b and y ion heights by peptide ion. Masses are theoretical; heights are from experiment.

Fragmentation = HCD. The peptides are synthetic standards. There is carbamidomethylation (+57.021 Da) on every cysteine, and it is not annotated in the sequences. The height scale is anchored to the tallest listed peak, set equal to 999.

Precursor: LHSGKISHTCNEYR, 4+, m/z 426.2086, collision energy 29
175.1190 113 y1
251.1503 489 b2
262.1530 67 b5++
287.4961 36 b8+++
318.6950 39 b6++
321.1786 32 b9+++
338.1823 759 y2
371.1529 42 y5++
374.5222 47 b10+++
393.8452 46 y9+++
395.2037 75 b4
412.5365 51 b11+++
430.7405 160 b8++
455.5507 102 y11+++
467.2249 245 y3
481.2643 49 b9++
484.5614 393 y12+++
490.2061 75 y7++
523.2987 112 b5
530.2477 999 y13+++
533.7222 310 y8++
561.2797 89 b10++
581.2678 440 y4
590.2642 220 y9++
618.3011 151 b11++
682.8224 110 y11++
726.3384 119 y12++
741.2985 151 y5
842.3461 141 y6

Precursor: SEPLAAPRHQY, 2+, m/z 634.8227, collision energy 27
182.0812 3 y1
217.0819 70 b2
310.1397 15 y2
314.1347 49 b3
350.6799 3 y5++
386.1985 3 y6++
421.7170 27 y7++
427.2187 22 b4
447.1987 8 y3
478.2591 25 y8++
498.2558 38 b5
526.7855 999 y9++
544.2858 29 b10++
569.2930 22 b6
591.3067 10 y10++
603.2997 6 y4
700.3525 233 y5
771.3896 158 y6
822.4468 4 b8
842.4268 257 y7
955.5108 66 y8
959.5057 22 b9
1052.5636 149 y9

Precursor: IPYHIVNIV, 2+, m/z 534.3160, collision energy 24
118.0863 190 y1
211.1441 22 b2
231.1703 116 y2
345.2133 29 y3
419.2345 679 b7++
444.2816 18 y4
475.7766 234 b8++
477.7740 102 y8++
511.2664 55 b4
624.3504 61 b5
723.4188 138 b6
837.4617 999 b7
857.4880 33 y7
950.5458 409 b8
954.5407 94 y8

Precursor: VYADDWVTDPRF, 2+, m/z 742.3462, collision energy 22
166.0863 3 y1
263.1390 309 b2
322.1874 9 y2
334.1761 95 b3
419.2401 999 y3
449.2031 70 b4
460.7349 3 y7++
534.2671 112 y4
564.2300 110 b5
611.2804 39 y10++
635.3148 354 y5
659.8068 38 b11++
692.8120 93 y11++
734.3832 272 y6
750.3093 167 b6
849.3777 148 b7
920.4625 128 y7
950.4254 36 b8
1035.4894 84 y8
1065.4524 174 b9
1150.5164 131 y9
1162.5051 2 b10
1221.5535 323 y10
1384.6168 23 y11

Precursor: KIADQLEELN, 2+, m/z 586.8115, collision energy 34
133.0608 999 y1
242.1863 25 b2
246.1448 205 y2
278.6581 16 b5++
313.2234 53 b3
335.2001 18 b6++
375.1874 12 y3
399.7214 24 b7++
428.2504 47 b4
556.3090 129 b5
669.3930 191 b6
798.4356 217 b7
927.4782 467 b8
1040.5623 120 b9

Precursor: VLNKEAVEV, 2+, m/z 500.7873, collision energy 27
118.0863 476 y1
213.1598 461 b2
247.1288 227 y2
327.2027 61 b3
328.1923 39 b6++
346.1973 45 y3
377.7265 60 b7++
442.2478 157 b8++
451.2531 40 y8++
455.2976 48 b4
546.2770 17 y5
584.3402 86 b5
655.3774 487 b6
674.3719 97 y6
754.4457 893 b7
788.4149 999 y7
883.4883 585 b8
901.4989 248 y8

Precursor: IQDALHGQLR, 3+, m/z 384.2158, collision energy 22
175.1190 107 y1
242.1499 153 b2
288.2030 54 y2
305.6746 230 y5++
339.6821 32 b6++
362.2166 81 y6++
397.7352 108 y7++
428.2140 37 b4
455.2487 999 y8++
473.2831 297 y4
519.2780 751 y9++
610.3420 198 y5
723.4260 36 y6